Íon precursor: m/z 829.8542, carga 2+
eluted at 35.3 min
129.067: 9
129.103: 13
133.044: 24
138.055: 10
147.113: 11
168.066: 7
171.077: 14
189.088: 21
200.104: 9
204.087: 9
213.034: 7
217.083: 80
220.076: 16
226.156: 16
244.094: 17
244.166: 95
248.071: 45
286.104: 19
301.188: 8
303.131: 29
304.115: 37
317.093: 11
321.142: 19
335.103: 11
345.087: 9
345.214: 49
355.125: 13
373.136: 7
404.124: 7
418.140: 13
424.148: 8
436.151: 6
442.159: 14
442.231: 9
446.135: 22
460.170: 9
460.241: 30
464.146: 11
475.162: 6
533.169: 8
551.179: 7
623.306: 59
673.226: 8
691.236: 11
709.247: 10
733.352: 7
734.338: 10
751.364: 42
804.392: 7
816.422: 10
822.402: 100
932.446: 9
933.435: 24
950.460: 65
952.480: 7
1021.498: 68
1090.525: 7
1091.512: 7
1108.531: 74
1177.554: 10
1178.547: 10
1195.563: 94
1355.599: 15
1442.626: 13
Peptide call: TDSC(cam)SSAQAQYDTPK
Assignment confidence: 99%
Formula: C66H103N19O29S | Mass error: +2.9 ppm | Share of listed intensity explained: 83% | Backbone bonds with an ion: 13 of 14 | From protein: Discoidin, CUB and LCCL domain-containing protein 2 (DCBLD2, Q96PD2) | Organism: Homo sapiens | Precursor neutral mass: 1657.694 Da | Order not fixed by the main ion series: T1-D2
Interpreted peaks: y1 at 147.113, y2 at 244.166, y3 at 345.214, y4 at 460.241, y5 at 623.306, y6 at 751.364, y7 at 822.402, y8 at 950.460, y9 at 1021.498, y10 at 1108.531, y11 at 1195.563, y12 at 1355.599, y13 at 1442.626, b2 at 217.083, b3 at 304.115, b4 at 464.146, b5 at 551.179, b7 at 709.247, y1-H2O at 129.103, y2-H2O at 226.156, y4-H2O at 442.231, y6-H2O at 733.352, y6-NH3 at 734.338, y7-H2O at 804.392, y8-H2O at 932.446, y8-NH3 at 933.435, y10-H2O at 1090.525, y10-NH3 at 1091.512, y11-H2O at 1177.554, b3-H2O at 286.104, b4-H2O at 446.135, b5-H2O at 533.169, b7-H2O at 691.236, a2 at 189.088, a4 at 436.151, int(AQ) at 200.104, int(SC(cam)-CO) at 220.076, int(SC(cam)) at 248.071, int(SC(cam)S-H2O) at 317.093, int(SC(cam)S) at 335.103, immonium C(cam) at 133.044

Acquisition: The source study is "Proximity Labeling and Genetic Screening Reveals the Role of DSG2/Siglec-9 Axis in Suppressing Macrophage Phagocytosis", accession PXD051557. The sample was obtained from Homo sapiens. Experimental condition: strain: A375 melanoma cell line; material: cells; extract: streptavidin enrichment of biotinylated proteins. Proteolysis was carried out with trypsin. Note that the data were acquired on Q Exactive with HCD fragmentation.